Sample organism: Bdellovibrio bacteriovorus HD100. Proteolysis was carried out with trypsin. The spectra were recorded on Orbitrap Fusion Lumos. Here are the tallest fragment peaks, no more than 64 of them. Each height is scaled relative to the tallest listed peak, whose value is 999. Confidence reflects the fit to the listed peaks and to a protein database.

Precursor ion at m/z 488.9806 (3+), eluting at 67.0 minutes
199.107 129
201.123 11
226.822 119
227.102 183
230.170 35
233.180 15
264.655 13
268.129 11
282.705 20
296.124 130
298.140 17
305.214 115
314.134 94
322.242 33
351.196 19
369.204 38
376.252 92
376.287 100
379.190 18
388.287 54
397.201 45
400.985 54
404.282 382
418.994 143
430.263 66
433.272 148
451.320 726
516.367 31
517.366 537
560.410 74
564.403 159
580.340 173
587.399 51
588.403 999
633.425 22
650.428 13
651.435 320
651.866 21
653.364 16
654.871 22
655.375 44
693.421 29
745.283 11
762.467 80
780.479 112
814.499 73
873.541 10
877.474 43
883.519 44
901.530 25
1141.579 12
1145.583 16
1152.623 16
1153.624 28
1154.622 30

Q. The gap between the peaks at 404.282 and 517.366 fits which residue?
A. Measured gap 113.084 versus residue mass 113.084: a match to leucine or isoleucine (L/I).

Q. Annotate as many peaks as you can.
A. y1 +K(tmtpro) (451.320), y2 +L (564.403), y2++ (282.705), y3 +S (651.435), y4 +E (780.479), b1 +(tmtpro)-V (404.282), b2 +L (517.366), b3 +A (588.403), b5 +PE (814.499), b6 +S (901.530), y3-H2O (633.425), y4-H2O (762.467), y5-H2O++ (430.263), b6-H2O (883.519), a1 (376.287), a3 (560.410), a6 (873.541), int. PE-CO (199.107), int. SL (201.123), int. PE (227.102), int. PES-H2O (296.124), int. APE (298.140), int. PES (314.134), tag ion (305.214)

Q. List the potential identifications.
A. (tmtpro)-VLAPESLK(tmtpro)
Estimated probability: 0.99

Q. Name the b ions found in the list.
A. b1, b2, b3, b5 and b6.

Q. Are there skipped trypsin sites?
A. No missed sites.

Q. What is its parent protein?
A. Methionyl-tRNA formyltransferase (fmt, Q6MJL7), residues 63 to 70.